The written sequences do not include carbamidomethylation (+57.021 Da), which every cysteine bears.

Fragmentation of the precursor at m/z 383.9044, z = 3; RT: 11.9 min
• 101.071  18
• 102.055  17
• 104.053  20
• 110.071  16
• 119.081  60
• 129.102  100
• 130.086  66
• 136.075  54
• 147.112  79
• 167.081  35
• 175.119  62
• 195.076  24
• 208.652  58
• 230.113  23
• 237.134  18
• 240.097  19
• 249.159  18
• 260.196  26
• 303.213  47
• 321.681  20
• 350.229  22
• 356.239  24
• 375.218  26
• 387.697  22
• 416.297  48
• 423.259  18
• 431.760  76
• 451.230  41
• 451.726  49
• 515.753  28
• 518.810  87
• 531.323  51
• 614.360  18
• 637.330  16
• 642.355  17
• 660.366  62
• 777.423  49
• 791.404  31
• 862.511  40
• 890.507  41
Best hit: LTRKEVYIK
Conf.: 99%
Also possible: none in contention
Monoisotopic mass: 1148.6917 Da; Precursor mass error: -0.3 ppm; Explained intensity: 34%; Bond coverage: 4 of 8; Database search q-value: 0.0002; Taxon: Homo sapiens; Observed mass: 1148.691 Da; Residues the ladder does not order: T2-V6
Matched peaks: y1+ at 147.112; y2+ at 260.196; y3+ at 423.259; y8++ at 518.810; b7+ at 890.507; y1-H2O+ at 129.102; y1-NH3+ at 130.086; a7+ at 862.511; immonium E at 102.055; immonium Y at 136.075

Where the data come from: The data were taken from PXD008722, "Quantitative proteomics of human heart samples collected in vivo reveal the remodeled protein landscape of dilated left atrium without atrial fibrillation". The sample originates from Homo sapiens. Sample details: material: right atrium biopsy; clinical group: mitral valve regurgitation; fraction: 12. The protein sample was treated with trypsin for digestion. Mass spectrometer: Q Exactive. Fragmentation method: HCD.